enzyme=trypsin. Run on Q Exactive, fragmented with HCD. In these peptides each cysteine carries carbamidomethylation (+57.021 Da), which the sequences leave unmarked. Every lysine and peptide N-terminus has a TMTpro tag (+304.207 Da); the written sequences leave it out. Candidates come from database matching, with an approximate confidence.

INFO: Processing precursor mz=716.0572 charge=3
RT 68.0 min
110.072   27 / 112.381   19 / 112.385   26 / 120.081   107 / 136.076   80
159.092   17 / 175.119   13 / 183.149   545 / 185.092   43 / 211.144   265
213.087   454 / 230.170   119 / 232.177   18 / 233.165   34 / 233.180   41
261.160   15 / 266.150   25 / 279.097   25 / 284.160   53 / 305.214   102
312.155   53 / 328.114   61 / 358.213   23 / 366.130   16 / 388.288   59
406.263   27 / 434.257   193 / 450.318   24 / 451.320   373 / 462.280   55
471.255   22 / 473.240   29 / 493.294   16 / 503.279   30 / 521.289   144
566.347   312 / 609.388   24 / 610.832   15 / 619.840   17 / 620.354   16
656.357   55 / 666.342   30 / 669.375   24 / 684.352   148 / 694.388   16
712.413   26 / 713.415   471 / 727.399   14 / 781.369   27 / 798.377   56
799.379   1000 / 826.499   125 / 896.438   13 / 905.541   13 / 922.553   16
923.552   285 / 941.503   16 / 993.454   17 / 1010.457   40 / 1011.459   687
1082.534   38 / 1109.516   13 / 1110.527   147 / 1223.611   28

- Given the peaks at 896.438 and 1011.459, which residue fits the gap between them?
  With a residue mass of 115.027, aspartate (D) matches the gap of 115.021.

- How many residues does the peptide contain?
  Number of residues: 13.

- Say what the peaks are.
  120.081 is imm F, 136.076 is imm Y, 183.149 is IP-CO internal, 185.092 is DP-CO internal, 211.144 is IP internal, 213.087 is DP internal, 233.165 is LF-CO internal, 261.160 is LF internal, 279.097 is YD internal, 305.214 is cleaved tag, 312.155 is PDV internal, 328.114 is DPD internal, 358.213 is PLF internal, 366.130 is SYD internal, 406.263 is a(1), 434.257 is b(1), 451.320 is y(1), 462.280 is y(5)++, 473.240 is PLFD internal, 493.294 is a(2), 503.279 is b(2)-H2O, 521.289 is b(2), 566.347 is y(2), 656.357 is a(3), 666.342 is b(3)-H2O, 684.352 is b(3), 713.415 is y(3), 781.369 is b(4)-H2O, 799.379 is b(4), 826.499 is y(4), 896.438 is b(5), 905.541 is y(5)-H2O, 923.552 is y(5), 993.454 is b(6)-H2O, 1011.459 is b(6), 1082.534 is a(7), 1110.527 is b(7), 1223.611 is b(8)

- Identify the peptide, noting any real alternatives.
  1. ESYDPDVIPLFDK (99%)

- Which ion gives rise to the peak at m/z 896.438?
  mz=896.438; ion=b(5); description=the first 5 residues (ESYDP), charge 1+

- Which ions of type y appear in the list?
  y1, y2, y3, y4 and y5.

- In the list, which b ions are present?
  b1, b2, b3, b4, b5, b6, b7 and b8.